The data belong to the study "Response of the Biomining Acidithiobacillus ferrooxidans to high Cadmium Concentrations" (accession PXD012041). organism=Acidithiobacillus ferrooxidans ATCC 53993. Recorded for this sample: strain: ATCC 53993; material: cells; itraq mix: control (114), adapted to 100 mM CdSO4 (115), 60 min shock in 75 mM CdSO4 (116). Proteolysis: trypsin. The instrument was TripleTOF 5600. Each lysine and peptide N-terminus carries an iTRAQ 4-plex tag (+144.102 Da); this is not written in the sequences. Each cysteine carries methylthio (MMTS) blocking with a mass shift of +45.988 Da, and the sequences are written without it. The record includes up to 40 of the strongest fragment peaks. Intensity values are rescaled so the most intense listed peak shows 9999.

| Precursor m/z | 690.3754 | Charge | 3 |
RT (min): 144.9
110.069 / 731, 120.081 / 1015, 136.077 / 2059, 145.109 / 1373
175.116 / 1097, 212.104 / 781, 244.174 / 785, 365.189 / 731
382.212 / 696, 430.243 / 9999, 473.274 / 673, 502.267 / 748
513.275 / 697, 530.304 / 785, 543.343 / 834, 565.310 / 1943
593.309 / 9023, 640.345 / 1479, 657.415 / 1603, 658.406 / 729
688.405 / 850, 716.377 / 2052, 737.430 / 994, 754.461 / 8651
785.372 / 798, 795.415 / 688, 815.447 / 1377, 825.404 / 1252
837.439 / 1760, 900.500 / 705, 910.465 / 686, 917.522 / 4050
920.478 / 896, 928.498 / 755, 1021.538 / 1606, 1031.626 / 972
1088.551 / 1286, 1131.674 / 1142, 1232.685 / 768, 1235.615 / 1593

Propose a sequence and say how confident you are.
1. VADYPFTTLYPNLGVVR, probability 99%

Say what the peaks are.
430.243 b3; 593.309 b4; 754.461 y7; 917.522 y8; 136.077 imm. Y; 565.310 a4; 837.439 b6; 657.415 y6; 145.109 tag ion; 1131.674 y10; 175.116 y1; 120.081 imm. F; 737.430 y7-NH3; 920.478 b7-H2O; 244.174 b1; 212.104 internal PN; 1232.685 y11; 900.500 y8-NH3; 382.212 internal PNLG

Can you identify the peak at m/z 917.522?
The peak at m/z 917.522 is assigned to y8, which represents the last 8 residues (YPNLGVVR), charge 1+.

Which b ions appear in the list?
b1, b3, b4 and b6.

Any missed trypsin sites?
Zero missed sites.